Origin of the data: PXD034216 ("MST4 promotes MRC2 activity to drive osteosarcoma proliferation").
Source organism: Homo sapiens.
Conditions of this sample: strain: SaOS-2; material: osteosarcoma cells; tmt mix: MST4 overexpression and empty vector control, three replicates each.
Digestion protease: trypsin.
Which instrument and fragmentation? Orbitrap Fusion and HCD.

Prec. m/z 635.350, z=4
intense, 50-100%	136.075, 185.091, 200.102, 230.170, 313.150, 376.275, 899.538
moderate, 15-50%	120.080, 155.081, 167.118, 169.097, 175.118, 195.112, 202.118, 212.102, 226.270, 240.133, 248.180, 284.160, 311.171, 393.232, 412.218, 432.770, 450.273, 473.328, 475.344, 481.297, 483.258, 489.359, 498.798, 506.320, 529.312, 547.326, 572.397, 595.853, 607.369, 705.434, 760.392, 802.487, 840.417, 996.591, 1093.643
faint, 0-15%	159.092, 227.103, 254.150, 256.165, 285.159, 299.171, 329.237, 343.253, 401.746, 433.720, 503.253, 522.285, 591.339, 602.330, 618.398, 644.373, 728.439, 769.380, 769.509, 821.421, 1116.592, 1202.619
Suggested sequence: [+42.0106]-AAQVAPAAASSLGNPPPPPPSELK[+229.1629], 0.99
Chemical formula: C111[13C]4H185N28[15N]O35 | Intensity explained: 58% | Bonds covered: 14 of 23 | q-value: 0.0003 | Protein: AT-rich interactive domain-containing protein 1A (ARID1A, O14497) | Protein's organism: Homo sapiens | Precursor neutral mass: 2537.371 Da | Stretches of unproven order: A1-A2, P6-N14
Explained peaks:
- 167.12: int(PP-CO)
- 169.10: int(AP)
- 185.09: b2+
- 195.11: int(PP)
- 200.10: int(AQ)
- 212.10: int(NP)
- 230.17: whole tag
- 240.13: int(APA)
- 285.16: a3+
- 299.17: int(AQV)
- 311.17: int(APAA)
- 313.15: b3+
- 376.28: y1+
- 393.23: y5-NH3++
- 401.75: y5++
- 412.22: b4+
- 450.27: y6++
- 483.26: b5+
- 489.36: y2+
- 498.80: y7++
- 547.33: y8++
- 595.85: y9++
- 618.40: y3+
- 644.37: y10++
- 705.43: y4+
- 802.49: y5+
- 899.54: y6+
- 996.59: y7+
- 1093.64: y8+